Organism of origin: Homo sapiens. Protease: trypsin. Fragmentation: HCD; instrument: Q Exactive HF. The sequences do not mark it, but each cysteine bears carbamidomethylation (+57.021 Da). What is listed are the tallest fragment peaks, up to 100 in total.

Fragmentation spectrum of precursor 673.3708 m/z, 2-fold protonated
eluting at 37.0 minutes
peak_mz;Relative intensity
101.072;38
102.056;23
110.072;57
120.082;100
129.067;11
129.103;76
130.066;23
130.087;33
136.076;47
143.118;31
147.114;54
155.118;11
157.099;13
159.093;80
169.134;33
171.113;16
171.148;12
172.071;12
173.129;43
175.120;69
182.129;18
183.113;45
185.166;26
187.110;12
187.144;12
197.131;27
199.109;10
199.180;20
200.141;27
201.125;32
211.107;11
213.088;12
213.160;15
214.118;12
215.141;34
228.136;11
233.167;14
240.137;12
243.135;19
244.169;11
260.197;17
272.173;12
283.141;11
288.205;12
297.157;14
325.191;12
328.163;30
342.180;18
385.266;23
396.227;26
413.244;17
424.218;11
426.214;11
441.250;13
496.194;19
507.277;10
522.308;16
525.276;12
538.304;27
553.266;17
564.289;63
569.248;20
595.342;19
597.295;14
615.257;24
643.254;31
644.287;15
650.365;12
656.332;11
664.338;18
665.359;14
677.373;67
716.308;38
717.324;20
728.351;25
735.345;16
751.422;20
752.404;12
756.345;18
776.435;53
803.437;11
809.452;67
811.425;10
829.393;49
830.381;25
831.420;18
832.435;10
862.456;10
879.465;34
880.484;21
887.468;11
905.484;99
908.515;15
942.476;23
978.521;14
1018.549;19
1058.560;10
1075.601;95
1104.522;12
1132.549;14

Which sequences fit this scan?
{"VGGNIEVLGFNAR": "99%"}

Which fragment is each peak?
175.120 [y1], 507.277 [y4], 564.289 [y5], 677.373 [y6], 776.435 [y7], 905.484 [y8], 1018.549 [y9], 157.099 [b2], 214.118 [b3], 328.163 [b4], 441.250 [b5], 887.468 [y8-H2O], 424.218 [b5-NH3], 553.266 [b6-NH3], 129.103 [a2], 342.180 [int. GGNI], 102.056 [immonium E], 120.082 [immonium F]

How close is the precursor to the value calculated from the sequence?
The error is +8.9 ppm, given a calculated m/z of 673.3648.